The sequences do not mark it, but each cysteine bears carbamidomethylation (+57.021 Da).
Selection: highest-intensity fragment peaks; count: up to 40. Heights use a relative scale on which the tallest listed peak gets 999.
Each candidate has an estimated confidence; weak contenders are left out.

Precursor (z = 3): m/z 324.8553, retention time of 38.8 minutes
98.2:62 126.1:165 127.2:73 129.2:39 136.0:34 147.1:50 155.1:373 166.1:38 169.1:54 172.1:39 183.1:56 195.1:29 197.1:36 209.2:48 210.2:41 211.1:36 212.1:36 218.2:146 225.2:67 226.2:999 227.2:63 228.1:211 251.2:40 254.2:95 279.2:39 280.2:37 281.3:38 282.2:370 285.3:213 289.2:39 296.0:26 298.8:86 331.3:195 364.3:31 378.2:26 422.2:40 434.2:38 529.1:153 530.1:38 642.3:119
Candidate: LHDYLIAK, probability 95%
Modifications: none
Theoretical neutral mass: 971.5440 Da
Matched intensity: 22%
Cleavages seen: 5 of 7
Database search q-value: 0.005
Neutral mass: 971.544 Da
Peak labels:
147.1: y1
218.2: y2
331.3: y3
251.2: b2
126.1: b2(2+)
529.1: b4
642.3: b5
378.2: b6(2+)
136.0: imm. Y
530.1: b4 iso1

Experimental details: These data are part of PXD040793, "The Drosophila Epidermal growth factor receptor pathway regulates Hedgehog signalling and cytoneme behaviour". This one is from Drosophila melanogaster. Protein cleavage by trypsin. Instrument = LTQ Orbitrap Velos; fragmentation = CID. Expect fragment mass errors of up to 0.5 m/z.